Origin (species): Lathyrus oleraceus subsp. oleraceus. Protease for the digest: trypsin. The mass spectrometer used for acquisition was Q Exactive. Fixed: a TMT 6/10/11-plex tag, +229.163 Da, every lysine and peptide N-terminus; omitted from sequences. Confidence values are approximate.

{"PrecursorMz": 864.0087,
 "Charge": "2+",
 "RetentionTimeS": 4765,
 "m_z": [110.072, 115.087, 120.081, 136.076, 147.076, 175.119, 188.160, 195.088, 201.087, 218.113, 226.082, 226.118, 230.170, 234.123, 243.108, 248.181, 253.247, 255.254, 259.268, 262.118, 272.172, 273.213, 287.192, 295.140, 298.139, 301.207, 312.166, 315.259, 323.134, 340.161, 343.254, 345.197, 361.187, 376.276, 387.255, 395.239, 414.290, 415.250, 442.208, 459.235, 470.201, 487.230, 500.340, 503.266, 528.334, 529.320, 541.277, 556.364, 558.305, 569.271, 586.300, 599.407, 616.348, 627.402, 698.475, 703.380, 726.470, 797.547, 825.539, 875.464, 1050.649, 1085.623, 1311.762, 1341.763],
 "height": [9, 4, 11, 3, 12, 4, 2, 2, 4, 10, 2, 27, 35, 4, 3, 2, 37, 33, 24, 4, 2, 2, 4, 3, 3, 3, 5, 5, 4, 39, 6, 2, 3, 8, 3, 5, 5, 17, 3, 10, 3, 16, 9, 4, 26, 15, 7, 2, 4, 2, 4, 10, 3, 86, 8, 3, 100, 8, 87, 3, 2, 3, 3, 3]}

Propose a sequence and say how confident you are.
GQLVVVPQNFVVAQ
How sure: 99%
Not ruled out: -

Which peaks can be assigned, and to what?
{"y1+ +Q": 147.076, "y2+ +A": 218.113, "b1+ +G": 287.192, "b2+ +Q": 415.250, "b3+ +L": 528.334, "b4+ +V": 627.402, "b5+ +V": 726.470, "b6+ +V": 825.539, "b8+ +PQ": 1050.649, "b10+ +NF": 1311.762, "y2-NH3+": 201.087, "a2+": 387.255, "a3+": 500.340, "a4+": 599.407, "a5+": 698.475, "a6+": 797.547, "int(PQ)": 226.118, "int(NF-CO)": 234.123, "int(QN)": 243.108, "int(NF)": 262.118, "int(PQN)": 340.161, "int(NFV)": 361.187, "int(PQNF)": 487.230, "int(PQNFV)": 586.300, "immonium F": 120.081, "intact tag": 230.170}

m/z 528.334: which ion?
The annotation at m/z 528.334 is b3+, which stands for the first 3 residues (GQL), charge 1+.

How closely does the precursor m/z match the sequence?
Since the calculated m/z is 864.0063, the error works out to +2.8 ppm.

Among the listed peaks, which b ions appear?
b1, b2, b3, b4, b5, b6, b8 and b10.

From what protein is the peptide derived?
Legumin B (LEGB, P14594, Pisum sativum), residues 260 to 273; the same sequence is also encoded elsewhere (other genes: 2).